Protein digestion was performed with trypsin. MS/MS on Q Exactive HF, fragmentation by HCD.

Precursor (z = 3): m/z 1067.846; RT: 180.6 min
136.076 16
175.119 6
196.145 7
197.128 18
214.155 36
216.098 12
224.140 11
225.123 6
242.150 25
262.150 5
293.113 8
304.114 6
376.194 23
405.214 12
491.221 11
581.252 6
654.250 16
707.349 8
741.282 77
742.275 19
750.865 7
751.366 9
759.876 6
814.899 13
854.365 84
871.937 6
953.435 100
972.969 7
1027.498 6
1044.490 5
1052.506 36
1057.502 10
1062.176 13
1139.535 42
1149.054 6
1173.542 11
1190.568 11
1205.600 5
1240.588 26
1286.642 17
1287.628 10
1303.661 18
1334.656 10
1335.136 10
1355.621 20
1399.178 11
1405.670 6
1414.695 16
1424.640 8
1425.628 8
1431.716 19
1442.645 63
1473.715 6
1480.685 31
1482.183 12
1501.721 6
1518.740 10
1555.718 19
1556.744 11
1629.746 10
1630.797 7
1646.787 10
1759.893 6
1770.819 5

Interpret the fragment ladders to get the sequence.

Neutral precursor mass: 3200.516 Da, from m/z 1067.846 at charge 3+.

y series, C-terminal residue first, counted from water plus a proton (19.018):
y1 175.119: +156.101 = R
y2 262.150: +87.031 = S
y3 376.194: +114.044 = N
y4 491.221: +115.027 = D
y5 654.250: +163.029 = M(+31.99)
y6 741.282: +87.032 = S
y7 854.365: +113.083 = L/I
y8 953.435: +99.070 = V
y9 1052.506: +99.071 = V
y10 1139.535: +87.029 = S
y11 1240.588: +101.053 = T
y12 1355.621: +115.033 = D
y13 1442.645: +87.024 = S
y14 1555.718: +113.073 = L/I
y16 1770.819: +215.101 = a gap consistent with N + T, or Q + S
Last y -> MH+ (whole peptide): 1430.70 = a stretch that the mass alone does not identify

b series, N-terminal end first, starting from the mass of a proton (1.007):
b2 242.150: +241.143 = a gap consistent with L/I + Q
b3 405.214: +163.064 = Y
b(n) 1190.568: +785.354 = a stretch that the mass alone does not identify
b(n) 1303.661: +113.093 = L/I
b(n) 1431.716: +128.055 = Q
b(n) 1518.740: +87.024 = S
b(n) 1646.787: +128.047 = Q

Combined: <gap 241.143>Y<gap 785.354>LQSQLSDTSVVLSM[Dioxidation]DNSR. These steps give only the mass of each gap. L is written for L/I.

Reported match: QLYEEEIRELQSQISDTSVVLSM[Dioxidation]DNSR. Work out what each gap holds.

241.143 Da is QL, whose residues add up to 241.143.
785.354 Da is EEEIRE, whose residues add up to 785.356.
Whole peptide: calculated 3200.514 Da, measured 3200.516.

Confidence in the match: 0.90
Peaks accounted for: 175.119 y(1), 262.150 y(2), 376.194 y(3), 491.221 y(4), 654.250 y(5), 741.282 y(6), 854.365 y(7), 953.435 y(8), 1052.506 y(9), 1139.535 y(10), 1240.588 y(11), 1355.621 y(12), 1442.645 y(13), 1555.718 y(14), 1770.819 y(16), 1149.054 y(20)++, 1205.600 y(21)++, 1334.656 y(23)++, 1399.178 y(24)++, 1480.685 y(25)++, 242.150 b(2), 405.214 b(3), 1190.568 b(9), 1303.661 b(10), 1431.716 b(11), 1518.740 b(12), 759.876 b(12)++, 1646.787 b(13), 1759.893 b(14), 1424.640 y(13)-H2O, 1425.628 y(13)-NH3, 224.140 b(2)-H2O, 225.123 b(2)-NH3, 1044.490 b(8)-NH3, 1173.542 b(9)-NH3, 1286.642 b(10)-NH3, 1414.695 b(11)-NH3, 707.349 b(11)-H2O++, 1501.721 b(12)-NH3, 750.865 b(12)-H2O++, 751.366 b(12)-NH3++, 814.899 b(13)-H2O++, 871.937 b(14)-NH3++, 972.969 b(16)-NH3++, 214.155 a(2), 1062.176 parent-NH3+++, 216.098 internal-QS, 293.113 internal-YE, 304.114 internal-SDT, 136.076 Imm-Y